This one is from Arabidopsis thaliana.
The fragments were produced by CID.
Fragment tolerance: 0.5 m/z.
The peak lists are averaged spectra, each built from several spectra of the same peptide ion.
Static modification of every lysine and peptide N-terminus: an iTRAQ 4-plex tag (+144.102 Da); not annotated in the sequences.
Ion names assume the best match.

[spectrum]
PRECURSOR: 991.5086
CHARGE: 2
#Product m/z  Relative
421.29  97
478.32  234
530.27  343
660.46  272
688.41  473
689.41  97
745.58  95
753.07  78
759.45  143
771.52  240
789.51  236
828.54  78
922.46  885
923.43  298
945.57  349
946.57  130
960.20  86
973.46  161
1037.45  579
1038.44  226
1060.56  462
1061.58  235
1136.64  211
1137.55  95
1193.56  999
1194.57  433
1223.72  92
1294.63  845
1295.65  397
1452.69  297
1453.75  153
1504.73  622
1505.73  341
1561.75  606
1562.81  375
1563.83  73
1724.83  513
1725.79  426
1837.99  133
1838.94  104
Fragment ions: 1193.56 [y10], 922.46 [y7], 1294.63 [y11], 1504.73 [y13], 1561.75 [y14], 1037.45 [y8], 1724.83 [y15], 688.41 [b5], 1060.56 [b9], 1194.57 [y10 iso1], 1725.79 [y15 iso1], 1295.65 [y11 iso1], 1562.81 [y14 iso1], 945.57 [b8], 530.27 [y4], 1505.73 [y13 iso1], 923.43 [y7 iso1], 1452.69 [b12], 660.46 [a5], 771.52 [b6-H2O], 789.51 [b6], 1061.58 [b9 iso1], 478.32 [b3], 1038.44 [y8 iso1], 1136.64 [y9], 1453.75 [b12 iso1], 759.45 [y6], 946.57 [b8 iso1], 689.41 [b5 iso1], 421.29 [b2], 1137.55 [y9 iso1], 1223.72 [b10], 828.54 [b7-H2O], 753.07 [y13^2]
Sequence: IYGPITGVDYNDNQLR, almost certain, 99%
Chemical formula: C85[13C]3H136N23[15N]O28
Matched intensity: 95%
Taxon: Arabidopsis thaliana
Residues whose order the peaks leave open: P4-I5, N11-D12, N13-R16